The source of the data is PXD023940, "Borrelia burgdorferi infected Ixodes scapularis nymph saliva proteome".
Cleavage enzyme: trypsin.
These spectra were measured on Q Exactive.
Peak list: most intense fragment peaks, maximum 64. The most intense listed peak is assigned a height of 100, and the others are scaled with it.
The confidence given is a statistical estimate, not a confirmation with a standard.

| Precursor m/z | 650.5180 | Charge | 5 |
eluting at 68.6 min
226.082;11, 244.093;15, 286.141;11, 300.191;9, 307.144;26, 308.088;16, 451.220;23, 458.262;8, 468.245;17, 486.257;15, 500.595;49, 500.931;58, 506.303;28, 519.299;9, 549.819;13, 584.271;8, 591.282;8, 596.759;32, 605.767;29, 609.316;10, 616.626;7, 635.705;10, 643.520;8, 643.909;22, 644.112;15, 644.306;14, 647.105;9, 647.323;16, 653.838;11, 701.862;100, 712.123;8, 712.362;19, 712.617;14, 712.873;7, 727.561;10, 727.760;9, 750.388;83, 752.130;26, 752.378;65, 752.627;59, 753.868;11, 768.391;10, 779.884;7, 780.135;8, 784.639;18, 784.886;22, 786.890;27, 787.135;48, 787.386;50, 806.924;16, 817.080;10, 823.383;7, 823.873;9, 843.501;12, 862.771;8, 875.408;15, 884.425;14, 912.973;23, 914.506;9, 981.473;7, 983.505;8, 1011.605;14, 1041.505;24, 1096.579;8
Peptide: NEC(+57.02)FLHHKDDKPDLPPFARPEADVLC(+57.02)K
Reliability: 90%
Molecular formula: C143H218N40O43S2
Calculated mass: 3247.5543 Da
Error: -0.2 ppm
Backbone bonds with an ion: 7 of 26
Source protein: Albumin (ALB, P49065)
Protein positions: 123-149
Measured neutral mass: 3247.554 Da
Order taken from the database: N1-E2, C3-K11, P12-D13, P16-D23, V24-L25, C26-K27
Annotated peaks:
mz,ion
307.14,y2
519.30,y4
701.86,y12(2+)
468.25,y12(3+)
750.39,y13(2+)
500.60,y13(3+)
806.92,y14(2+)
912.97,y16(2+)
244.09,b2
875.41,b14(2+)
981.47,b25(3+)
226.08,b2-H2O
286.14,int. ADV
500.93,y13(3+) isotope